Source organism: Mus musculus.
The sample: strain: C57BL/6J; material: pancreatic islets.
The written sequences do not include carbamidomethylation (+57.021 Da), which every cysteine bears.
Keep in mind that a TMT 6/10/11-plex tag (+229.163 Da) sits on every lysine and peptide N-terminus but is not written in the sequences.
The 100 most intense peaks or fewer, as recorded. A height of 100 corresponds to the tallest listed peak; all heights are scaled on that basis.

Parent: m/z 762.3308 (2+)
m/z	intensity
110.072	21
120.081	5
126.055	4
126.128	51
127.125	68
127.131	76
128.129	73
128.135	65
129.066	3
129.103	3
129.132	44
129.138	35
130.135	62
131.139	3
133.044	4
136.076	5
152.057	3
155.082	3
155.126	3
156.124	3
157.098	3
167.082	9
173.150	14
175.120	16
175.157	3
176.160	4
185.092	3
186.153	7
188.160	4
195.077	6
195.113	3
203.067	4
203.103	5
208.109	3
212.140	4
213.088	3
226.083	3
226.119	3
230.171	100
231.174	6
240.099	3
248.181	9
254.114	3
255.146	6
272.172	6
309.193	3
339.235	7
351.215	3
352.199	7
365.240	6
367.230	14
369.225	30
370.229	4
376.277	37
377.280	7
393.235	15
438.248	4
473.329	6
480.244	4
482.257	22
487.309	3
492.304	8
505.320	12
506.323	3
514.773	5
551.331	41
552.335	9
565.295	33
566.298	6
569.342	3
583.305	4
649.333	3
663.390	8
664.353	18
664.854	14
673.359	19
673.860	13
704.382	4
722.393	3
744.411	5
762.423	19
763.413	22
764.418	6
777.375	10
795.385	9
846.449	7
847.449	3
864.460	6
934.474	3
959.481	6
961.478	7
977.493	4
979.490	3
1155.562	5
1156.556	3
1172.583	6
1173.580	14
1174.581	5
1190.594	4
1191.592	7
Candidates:
- HDT(+79.97)PDLS(+79.97)PPR: confident
Elemental formula: C56[13C]4H97N16[15N]O25P2
Calculated monoisotopic mass: 1522.6421 Da
Mass error: +3.2 ppm
Protein: BUD13 homolog (Bud13, Q8R149)
Taxon: Mus musculus
Annotation: y1 (175.120), y2 (272.172), y3 (369.225), b1 (367.230), b2 (482.257), y2-NH3 (255.146), y3-H2O (351.215), y3-NH3 (352.199), y4-H3PO4 (438.248), y5-H3PO4 (551.331), b3-H3PO4 (565.295), b5-H3PO4 (777.375), a1 (339.235), immonium H (110.072), whole tag (230.171), tag reporter (126.128), tag reporter (127.125), tag reporter (127.131), tag reporter (128.129), tag reporter (128.135), tag reporter (129.132), tag reporter (129.138), tag reporter (130.135), tag reporter (131.139), whole tag iso1 (231.174), y3 iso1 (370.229), y5-H3PO4 iso1 (552.335), b3-H3PO4 iso1 (566.298)